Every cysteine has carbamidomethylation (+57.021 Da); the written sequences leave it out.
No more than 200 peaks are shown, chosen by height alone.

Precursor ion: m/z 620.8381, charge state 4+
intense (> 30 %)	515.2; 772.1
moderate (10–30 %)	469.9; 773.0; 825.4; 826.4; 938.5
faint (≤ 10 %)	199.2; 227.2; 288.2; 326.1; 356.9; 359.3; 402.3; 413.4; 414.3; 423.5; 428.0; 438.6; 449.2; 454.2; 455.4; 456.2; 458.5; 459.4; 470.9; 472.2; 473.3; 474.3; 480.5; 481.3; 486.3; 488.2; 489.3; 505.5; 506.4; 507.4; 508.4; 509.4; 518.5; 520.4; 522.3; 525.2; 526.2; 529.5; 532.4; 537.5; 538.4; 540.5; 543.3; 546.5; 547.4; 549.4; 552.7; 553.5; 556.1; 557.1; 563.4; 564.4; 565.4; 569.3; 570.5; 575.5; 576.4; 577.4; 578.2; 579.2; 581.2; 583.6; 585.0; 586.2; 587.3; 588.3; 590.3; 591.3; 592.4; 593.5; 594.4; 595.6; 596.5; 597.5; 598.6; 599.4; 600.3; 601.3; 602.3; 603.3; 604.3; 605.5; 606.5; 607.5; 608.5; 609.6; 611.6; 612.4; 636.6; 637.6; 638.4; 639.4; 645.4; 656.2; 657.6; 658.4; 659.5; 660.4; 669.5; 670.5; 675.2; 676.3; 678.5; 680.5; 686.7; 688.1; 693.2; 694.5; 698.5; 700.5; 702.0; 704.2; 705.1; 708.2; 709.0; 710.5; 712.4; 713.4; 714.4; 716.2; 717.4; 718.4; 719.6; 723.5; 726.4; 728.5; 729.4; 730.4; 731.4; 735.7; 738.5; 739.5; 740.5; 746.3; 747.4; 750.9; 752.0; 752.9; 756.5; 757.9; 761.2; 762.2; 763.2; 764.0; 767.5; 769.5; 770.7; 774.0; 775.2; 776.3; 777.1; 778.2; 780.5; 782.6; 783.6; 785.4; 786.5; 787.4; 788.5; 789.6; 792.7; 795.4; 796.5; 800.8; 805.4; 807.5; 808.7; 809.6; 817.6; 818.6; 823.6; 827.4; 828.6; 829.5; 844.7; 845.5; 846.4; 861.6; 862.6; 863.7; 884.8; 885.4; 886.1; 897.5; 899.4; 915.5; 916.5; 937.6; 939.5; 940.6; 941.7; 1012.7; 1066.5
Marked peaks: 469.9 [b9^2] | 515.2 [y14^3] | 537.5 [y9^2] | 599.4 [b6] | 600.3 [b6+i] | 603.3 [y5] | 604.3 [y5+i] | 712.4 [b7] | 713.4 [b7+i] | 772.1 [y14^2] | 825.4 [b8] | 826.4 [b8+i] | 828.6 [y15^2] | 938.5 [b9]
Sequences that fit:
1. IIDGAELLIPMAGLINKDDELAR 99%
Monoisotopic mass: 2479.3356 Da
Precursor mass error: -5.0 ppm
Matched intensity: 51%
Backbone bonds with an ion: 6 of 22
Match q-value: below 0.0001
Residues the ladder does not order: I1-E6, P10-L14, I15-D18, D19-R23

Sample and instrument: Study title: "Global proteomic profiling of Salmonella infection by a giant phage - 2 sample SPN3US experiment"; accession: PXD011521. The sample was digested using trypsin. Instrument = LTQ Orbitrap Velos. MS2 resolution: low (0.5 m/z tolerance).